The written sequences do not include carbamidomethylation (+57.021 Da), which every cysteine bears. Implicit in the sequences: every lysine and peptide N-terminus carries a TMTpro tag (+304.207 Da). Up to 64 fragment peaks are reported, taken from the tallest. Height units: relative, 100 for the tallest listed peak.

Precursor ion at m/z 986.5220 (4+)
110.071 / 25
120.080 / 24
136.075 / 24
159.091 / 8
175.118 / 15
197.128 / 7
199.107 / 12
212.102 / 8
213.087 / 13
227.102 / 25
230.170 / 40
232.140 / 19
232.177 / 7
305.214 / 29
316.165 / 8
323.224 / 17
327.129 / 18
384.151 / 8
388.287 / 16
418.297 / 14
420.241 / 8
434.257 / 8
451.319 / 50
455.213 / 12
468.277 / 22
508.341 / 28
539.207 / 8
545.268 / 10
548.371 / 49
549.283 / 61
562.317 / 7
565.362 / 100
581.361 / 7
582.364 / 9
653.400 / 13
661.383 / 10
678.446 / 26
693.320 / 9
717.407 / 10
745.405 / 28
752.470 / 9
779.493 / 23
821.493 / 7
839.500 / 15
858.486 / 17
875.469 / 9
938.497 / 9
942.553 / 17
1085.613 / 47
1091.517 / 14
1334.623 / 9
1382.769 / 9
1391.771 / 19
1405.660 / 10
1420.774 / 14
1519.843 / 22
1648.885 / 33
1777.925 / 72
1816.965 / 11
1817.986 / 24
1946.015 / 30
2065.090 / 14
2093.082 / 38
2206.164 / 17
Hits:
1. EDPVLQVPTHVEEPAFLPDPNDGSLYTLGGK - confident
Chemical formula: C166[13C]14H278N38[15N]4O56
Calculated monoisotopic mass: 3942.0548 Da
Mass error: +1.0 ppm
Backbone bonds with an ion: 18 of 30
Source protein: Serine/threonine-protein kinase/endoribonuclease IRE1 (Ern1, Q9EQY0)
Location: 60-90
Taxon: Mus musculus
Neutral mass: 3942.059 Da
Residues whose order the peaks leave open: P3-V4, Q6-V7, P8-H10, P14-A15, P18-L25
Explained peaks:
mz,ion
110.071,immonium H
120.080,immonium F
136.075,immonium Y
197.128,internal PV
199.107,internal PT
212.102,internal PN
213.087,internal DP
227.102,internal EP
305.214,tag ion
316.165,internal PAF
327.129,internal DPN
384.151,internal PNDG
434.257,b(1)
451.319,y(1)
455.213,internal VEEP
508.341,y(2)
539.207,internal PDPND
549.283,b(2)
565.362,y(3)
678.446,y(4)
693.320,internal PTHVEE
717.407,a(4)
745.405,b(4)
779.493,y(5)
858.486,b(5)
942.553,y(6)
1085.613,b(7)
1420.774,b(10)
1519.843,b(11)
1648.885,b(12)
1777.925,b(13)
1946.015,b(15)
2065.090,a(16)
2093.082,b(16)
2206.164,b(17)

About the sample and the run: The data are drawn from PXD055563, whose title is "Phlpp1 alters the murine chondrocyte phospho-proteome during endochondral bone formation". Species of origin: Mus musculus. Recorded for this sample: material: chondrocytes; extract: total protein (unenriched); fraction: 09. Protease used: trypsin. Run on Orbitrap Fusion Lumos.